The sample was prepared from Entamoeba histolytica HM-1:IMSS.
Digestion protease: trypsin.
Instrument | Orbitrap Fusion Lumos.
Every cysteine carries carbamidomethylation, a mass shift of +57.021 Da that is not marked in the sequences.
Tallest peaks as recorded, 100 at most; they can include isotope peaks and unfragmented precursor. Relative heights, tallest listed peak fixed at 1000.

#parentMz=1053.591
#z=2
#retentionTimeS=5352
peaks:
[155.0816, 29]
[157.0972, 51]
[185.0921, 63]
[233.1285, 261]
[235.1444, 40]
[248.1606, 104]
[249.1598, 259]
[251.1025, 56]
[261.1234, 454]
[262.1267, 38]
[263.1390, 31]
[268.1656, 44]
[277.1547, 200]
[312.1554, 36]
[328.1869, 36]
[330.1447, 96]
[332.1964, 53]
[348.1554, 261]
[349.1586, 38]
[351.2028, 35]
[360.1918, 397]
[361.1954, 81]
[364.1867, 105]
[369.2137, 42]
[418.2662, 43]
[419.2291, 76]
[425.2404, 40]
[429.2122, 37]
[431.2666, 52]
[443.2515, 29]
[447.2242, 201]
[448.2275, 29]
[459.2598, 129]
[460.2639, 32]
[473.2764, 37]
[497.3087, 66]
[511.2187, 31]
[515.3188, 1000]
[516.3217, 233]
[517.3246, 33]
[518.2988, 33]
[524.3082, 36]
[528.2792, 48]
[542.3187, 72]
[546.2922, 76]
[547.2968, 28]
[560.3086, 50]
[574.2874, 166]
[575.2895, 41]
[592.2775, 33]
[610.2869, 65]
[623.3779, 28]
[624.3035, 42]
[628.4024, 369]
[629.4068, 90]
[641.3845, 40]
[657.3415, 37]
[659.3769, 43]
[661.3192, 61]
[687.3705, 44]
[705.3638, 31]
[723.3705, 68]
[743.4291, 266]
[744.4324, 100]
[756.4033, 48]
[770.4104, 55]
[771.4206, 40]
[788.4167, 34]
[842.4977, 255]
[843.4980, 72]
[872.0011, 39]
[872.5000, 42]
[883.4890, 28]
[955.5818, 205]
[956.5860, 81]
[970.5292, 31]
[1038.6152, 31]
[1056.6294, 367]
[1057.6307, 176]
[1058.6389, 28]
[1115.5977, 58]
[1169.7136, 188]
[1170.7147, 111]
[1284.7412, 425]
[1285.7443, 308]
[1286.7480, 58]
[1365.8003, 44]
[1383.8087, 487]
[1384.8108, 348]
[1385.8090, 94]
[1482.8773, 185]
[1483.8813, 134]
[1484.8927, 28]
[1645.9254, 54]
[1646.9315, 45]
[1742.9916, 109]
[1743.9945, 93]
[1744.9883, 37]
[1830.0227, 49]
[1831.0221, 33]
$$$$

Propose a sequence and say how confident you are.
IYSPYVVDLTLVDLPGLTK
Probability correct: 99%

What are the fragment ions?
155.08: int. PG, 157.10: int. SP-CO, 185.09: int. SP, 233.13: int. PY-CO, 235.14: int. YV-CO, 248.16: y2, 249.16: a2, 251.10: int. YS, 261.12: int. PY, 262.13: int. PY M+1, 263.14: int. YV, 268.17: int. LPG, 277.15: b2, 328.19: int. VDL, 330.14: int. YSP-H2O, 348.16: int. YSP, 349.16: int. YSP M+1, 360.19: int. PYV, 361.20: int. PYV M+1, 364.19: b3, 369.21: int. PGLT, 418.27: y4, 425.24: int. VDLP, 443.25: int. DLTL, 447.22: int. SPYV, 448.23: int. SPYV M+1, 459.26: int. PYVV, 460.26: int. PYVV M+1, 497.31: y5-H2O, 511.22: int. YSPY, 515.32: y5, 516.32: y5 M+1, 517.32: y5 M+2, 574.29: int. PYVVD, 575.29: int. PYVVD M+1, 624.30: b5, 628.40: y6, 629.41: y6 M+1, 687.37: int. PYVVDL, 705.36: b6-H2O, 723.37: b6, 743.43: y7, 744.43: y7 M+1, 842.50: y8, 843.50: y8 M+1, 872.00: y16^2, 872.50: y16^2 M+1, 955.58: y9, 956.59: y9 M+1, 1038.62: y10-H2O, 1056.63: y10, 1057.63: y10 M+1, 1058.64: y10 M+2, 1169.71: y11, 1170.71: y11 M+1, 1284.74: y12, 1285.74: y12 M+1, 1286.75: y12 M+2, 1365.80: y13-H2O, 1383.81: y13, 1384.81: y13 M+1, 1385.81: y13 M+2, 1482.88: y14, 1483.88: y14 M+1, 1484.89: y14 M+2, 1742.99: y16, 1743.99: y16 M+1, 1744.99: y16 M+2, 1830.02: y17, 1831.02: y17 M+1

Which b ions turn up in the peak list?
b2, b3, b5 and b6.

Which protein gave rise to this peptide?
Dynamin-1-like protein, putative (EHI_013180, C4LX84), residues 122 to 140.

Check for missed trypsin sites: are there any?
It has none.